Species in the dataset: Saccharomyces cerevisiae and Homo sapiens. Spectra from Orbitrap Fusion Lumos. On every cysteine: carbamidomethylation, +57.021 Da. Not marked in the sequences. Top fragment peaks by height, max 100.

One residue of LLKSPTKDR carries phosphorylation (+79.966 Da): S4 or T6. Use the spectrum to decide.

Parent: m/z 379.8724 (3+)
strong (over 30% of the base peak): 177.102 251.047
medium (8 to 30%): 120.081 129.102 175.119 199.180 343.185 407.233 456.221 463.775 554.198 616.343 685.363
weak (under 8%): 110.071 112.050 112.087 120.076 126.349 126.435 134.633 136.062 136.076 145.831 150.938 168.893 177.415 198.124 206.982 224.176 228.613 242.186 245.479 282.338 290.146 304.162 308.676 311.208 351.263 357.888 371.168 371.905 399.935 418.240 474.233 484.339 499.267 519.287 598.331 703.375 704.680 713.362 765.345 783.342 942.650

The evidence from y5++ at 308.676, y4 at 519.287 and y5 at 616.343 fits S4 and not T6. Answer: S4 (LLKS[Phospho]PTKDR).

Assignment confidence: 0.99
Peaks accounted for: y5 (616.34), y6-H3PO4 (685.36), y7++ (456.22), y7-H3PO4++ (407.23), y1 (175.12), y6-H3PO4++ (343.19), a2 (199.18), y8-H3PO4++ (463.78), y3 (418.24), y5++ (308.68), y4 (519.29), y2 (290.15), y5-H2O (598.33), y6 (783.34), R-NH3 immonium (112.09)